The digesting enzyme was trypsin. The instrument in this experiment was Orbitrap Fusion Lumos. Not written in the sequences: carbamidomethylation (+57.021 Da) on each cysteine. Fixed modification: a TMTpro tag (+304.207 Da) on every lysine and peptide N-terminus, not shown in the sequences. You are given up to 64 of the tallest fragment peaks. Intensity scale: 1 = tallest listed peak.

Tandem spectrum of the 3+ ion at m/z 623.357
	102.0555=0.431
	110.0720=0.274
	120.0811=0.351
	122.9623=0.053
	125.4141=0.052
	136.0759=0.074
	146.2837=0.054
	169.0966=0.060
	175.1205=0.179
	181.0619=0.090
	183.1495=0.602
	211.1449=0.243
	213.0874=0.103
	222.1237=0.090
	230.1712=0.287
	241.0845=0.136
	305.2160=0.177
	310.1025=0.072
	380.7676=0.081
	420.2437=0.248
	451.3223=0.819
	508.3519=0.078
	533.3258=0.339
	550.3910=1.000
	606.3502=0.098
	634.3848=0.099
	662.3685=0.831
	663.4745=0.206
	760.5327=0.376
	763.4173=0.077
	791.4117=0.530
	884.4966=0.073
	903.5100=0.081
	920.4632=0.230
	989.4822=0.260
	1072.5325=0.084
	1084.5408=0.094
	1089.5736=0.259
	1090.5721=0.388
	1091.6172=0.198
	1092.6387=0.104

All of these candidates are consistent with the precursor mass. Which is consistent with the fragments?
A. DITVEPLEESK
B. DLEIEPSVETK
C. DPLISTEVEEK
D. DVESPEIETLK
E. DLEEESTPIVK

Choice E (DLEEESTPIVK). b and y ions matched to peaks: 4 for A, 4 for B, 2 for C, 2 for D and 10 for E.

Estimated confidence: confident
Annotated peaks:
m/z 102.06: immonium E
m/z 183.15: internal-PI-28
m/z 211.14: internal-PI
m/z 305.22: cleaved tag
m/z 380.77: y4^2+
m/z 420.24: b1
m/z 451.32: y1
m/z 533.33: b2
m/z 550.39: y2
m/z 634.38: a3
m/z 662.37: b3
m/z 663.47: y3
m/z 760.53: y4
m/z 763.42: a4
m/z 791.41: b4
m/z 920.46: b5
m/z 989.48: b6-18